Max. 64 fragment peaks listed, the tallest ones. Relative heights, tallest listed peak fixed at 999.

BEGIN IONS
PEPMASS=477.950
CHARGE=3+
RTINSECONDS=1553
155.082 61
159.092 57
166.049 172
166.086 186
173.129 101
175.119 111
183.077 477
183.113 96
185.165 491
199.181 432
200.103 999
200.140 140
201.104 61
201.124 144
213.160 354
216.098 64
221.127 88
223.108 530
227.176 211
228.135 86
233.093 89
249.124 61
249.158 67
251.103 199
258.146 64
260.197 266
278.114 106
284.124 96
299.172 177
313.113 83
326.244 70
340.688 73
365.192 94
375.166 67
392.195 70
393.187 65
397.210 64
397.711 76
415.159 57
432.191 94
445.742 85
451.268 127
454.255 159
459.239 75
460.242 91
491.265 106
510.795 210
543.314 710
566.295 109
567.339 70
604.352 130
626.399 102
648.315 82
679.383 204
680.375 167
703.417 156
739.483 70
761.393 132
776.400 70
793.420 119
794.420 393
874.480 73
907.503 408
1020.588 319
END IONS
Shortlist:
1) AQVIILNHPGEIK (firm, 99%)
Modified residues: none
Elemental formula: C65H110N18O18
Theoretical neutral mass: 1430.8245 Da
Explained intensity: 62%
Peak identities: [(260.197, "y(2)"), (543.314, "y(5)"), (680.375, "y(6)"), (340.688, "y(6) 2+"), (794.420, "y(7)"), (397.711, "y(7) 2+"), (907.503, "y(8)"), (454.255, "y(8) 2+"), (1020.588, "y(9)"), (510.795, "y(9) 2+"), (567.339, "y(10) 2+"), (200.103, "b(2)"), (299.172, "b(3)"), (776.400, "y(7)-H2O"), (445.742, "y(8)-NH3 2+"), (183.077, "b(2)-NH3"), (155.082, "internal PG"), (185.165, "internal VI-CO"), (199.181, "internal II-CO"), (200.140, "internal QV-CO"), (213.160, "internal VI"), (227.176, "internal II"), (228.135, "internal QV"), (284.124, "internal PGE"), (326.244, "internal VII"), (365.192, "internal LNH"), (397.210, "internal PGEI")]

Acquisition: Sample conditions: organism: Plasmodium falciparum; strain: NF54; extract: streptavidin pull-down of biotinylated proteins; method: nanoLC-MS/MS Orbitrap Exploris 480 DDA positive mode. For digestion, trypsin was used. Fragmentation mode: HCD.